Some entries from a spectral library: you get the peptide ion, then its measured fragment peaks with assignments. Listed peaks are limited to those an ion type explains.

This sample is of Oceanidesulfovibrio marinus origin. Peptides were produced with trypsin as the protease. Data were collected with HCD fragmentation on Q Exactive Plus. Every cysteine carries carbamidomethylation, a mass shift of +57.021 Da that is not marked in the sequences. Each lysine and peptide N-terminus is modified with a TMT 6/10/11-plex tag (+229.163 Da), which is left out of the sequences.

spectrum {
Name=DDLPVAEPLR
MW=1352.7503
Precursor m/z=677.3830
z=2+
Product m/z, RA [%], annotation
102.055, 25, imm(E)
175.119, 72, y1
230.170, 88, whole tag
317.202, 13, a1
345.197, 21, b1
368.229, 45, y3-NH3
385.255, 80, y3
460.224, 100, b2
573.308, 43, b3
769.430, 17, b5
781.456, 34, y7
840.466, 18, b6
894.541, 47, y8
969.509, 50, b7
1009.569, 11, y9
}
Confidence in the match: secure

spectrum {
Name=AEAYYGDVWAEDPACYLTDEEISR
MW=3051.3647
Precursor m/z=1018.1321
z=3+
Product m/z, RA [%], annotation
133.043, 5, imm(C(cam))
136.075, 16, imm(Y)
141.102, 7, int(PA-CO)
159.091, 100, imm(W)
169.097, 10, int(PA)
175.119, 12, y1
201.087, 5, int(EA)
213.087, 3, int(DP)
230.128, 5, int(WA-CO)
230.170, 5, whole tag
245.077, 4, int(ED)
258.123, 12, int(WA)
262.150, 21, y2
284.123, 5, int(DPA)
286.155, 3, int(VW)
301.207, 3, b1
316.113, 4, int(AED)
329.127, 15, int(PAC)
336.118, 9, int(YGD)
375.234, 13, y3
387.165, 7, int(WAE)
401.181, 4, int(DVW)
430.249, 6, b2
492.190, 5, int(PACY)
501.286, 9, b3
502.192, 11, int(WAED)
504.276, 10, y4
605.275, 3, int(PACYL)
633.320, 16, y5
664.349, 28, b4
727.335, 12, y12^2+
748.346, 13, y6
827.412, 11, b5
849.394, 24, y7
884.434, 4, b6
962.477, 19, y8
999.461, 60, b7
1098.529, 59, b8
1125.540, 18, y9
1284.608, 8, b9
1355.645, 5, b10
1453.661, 30, y12
1484.685, 5, b11
1568.688, 7, y13
1599.714, 11, b12
1697.729, 3, y14
}
Confidence in the match: secure